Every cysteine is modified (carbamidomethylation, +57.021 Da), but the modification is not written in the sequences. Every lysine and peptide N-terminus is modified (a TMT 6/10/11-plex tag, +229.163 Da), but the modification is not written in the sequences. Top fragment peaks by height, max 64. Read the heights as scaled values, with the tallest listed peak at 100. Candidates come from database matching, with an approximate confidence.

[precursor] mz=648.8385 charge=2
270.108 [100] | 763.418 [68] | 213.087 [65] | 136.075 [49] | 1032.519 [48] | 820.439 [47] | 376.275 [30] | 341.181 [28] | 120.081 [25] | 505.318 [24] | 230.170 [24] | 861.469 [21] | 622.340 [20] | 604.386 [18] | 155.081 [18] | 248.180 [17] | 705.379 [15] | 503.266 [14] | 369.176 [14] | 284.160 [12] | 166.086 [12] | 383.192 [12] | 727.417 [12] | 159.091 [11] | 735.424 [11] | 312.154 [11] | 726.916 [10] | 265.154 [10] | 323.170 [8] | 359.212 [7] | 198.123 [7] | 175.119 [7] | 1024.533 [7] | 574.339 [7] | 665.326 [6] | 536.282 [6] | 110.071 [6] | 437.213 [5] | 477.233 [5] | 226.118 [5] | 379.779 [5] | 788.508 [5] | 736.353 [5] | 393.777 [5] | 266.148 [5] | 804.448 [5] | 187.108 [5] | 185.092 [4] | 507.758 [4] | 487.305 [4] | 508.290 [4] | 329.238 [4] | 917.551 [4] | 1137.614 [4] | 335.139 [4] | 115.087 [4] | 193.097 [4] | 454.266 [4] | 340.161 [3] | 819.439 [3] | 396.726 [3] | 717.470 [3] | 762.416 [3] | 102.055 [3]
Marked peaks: int. GPD at 270.108, b5 at 763.418, b8 at 1032.519, b6 at 820.439, Imm-F at 120.081, whole tag at 230.170, b3 at 503.266, int. GPDV at 369.176, y1 at 166.086, int. IGPD at 383.192, a5 at 735.424, int. PDV at 312.154, y2 at 265.154, b1 at 359.212, y4 at 477.233, Imm-E at 102.055
Peptide: ESGFIGPDVF
Reliability: firm
Molecular formula: C58[13C]4H90N11[15N]O18 | Theoretical neutral mass: 1295.6601 Da | Precursor mass error: +1.8 ppm | Bond coverage: 6 of 9 | Order taken from the database: S2-G3, F4-I5, P7-D8

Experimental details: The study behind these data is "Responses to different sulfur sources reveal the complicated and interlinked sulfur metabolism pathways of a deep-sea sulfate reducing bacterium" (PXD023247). The origin of the sample is Oceanidesulfovibrio marinus. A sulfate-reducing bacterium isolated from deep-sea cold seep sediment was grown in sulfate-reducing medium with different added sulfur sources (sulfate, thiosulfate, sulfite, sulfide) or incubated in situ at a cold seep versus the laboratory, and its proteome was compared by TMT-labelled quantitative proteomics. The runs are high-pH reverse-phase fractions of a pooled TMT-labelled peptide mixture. Recorded for this sample: run type: fraction series; strain: CS1; material: cells. The proteins had been digested by trypsin. Acquisition details: instrument Q Exactive Plus, fragmentation HCD.